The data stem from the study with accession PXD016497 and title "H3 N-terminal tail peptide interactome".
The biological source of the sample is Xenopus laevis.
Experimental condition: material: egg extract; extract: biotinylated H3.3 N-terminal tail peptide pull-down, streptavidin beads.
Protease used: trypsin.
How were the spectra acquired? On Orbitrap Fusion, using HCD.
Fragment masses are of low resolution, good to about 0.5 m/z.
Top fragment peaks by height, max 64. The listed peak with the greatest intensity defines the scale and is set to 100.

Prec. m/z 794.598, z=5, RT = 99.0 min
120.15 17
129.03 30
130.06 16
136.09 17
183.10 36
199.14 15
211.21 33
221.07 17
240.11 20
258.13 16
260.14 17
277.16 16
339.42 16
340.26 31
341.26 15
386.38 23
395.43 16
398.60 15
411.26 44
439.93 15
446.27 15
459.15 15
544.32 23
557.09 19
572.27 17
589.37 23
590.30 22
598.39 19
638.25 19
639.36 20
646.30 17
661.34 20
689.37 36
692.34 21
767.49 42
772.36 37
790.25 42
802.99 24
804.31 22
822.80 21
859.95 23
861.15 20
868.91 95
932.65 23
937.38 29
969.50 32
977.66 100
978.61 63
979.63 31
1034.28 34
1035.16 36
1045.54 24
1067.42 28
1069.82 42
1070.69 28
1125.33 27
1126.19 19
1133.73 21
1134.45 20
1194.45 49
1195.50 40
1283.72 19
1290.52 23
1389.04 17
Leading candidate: SRGMGTVTFEQPIEAVQAISMFNGQFLFDRPMHVK (good, 90%)
Calculated mass: 3967.9536 Da | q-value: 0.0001 | Neutral mass: 3967.954 Da | Residues whose order the peaks leave open: S1-V7, E10-Q11, I13-A15, S20-D29, R30-K35
Peak annotations: 767.49 (y(6)), 977.66 (y(16)(2+)), 1034.28 (y(17)(2+)), 1069.82 (y(18)(2+)), 1133.73 (y(19)(2+)), 689.37 (b(7)), 790.25 (b(8)), 937.38 (b(9)), 1194.45 (b(11)), 646.30 (b(12)(2+)), 802.99 (b(15)(2+)), 129.03 (y(1)-H2O), 772.36 (b(8)-H2O), 661.34 (a(7)), 572.27 (b(6)-H2O or y(9)(2+)), 120.15 (Imm-F), 1195.50 (b(11) 13C)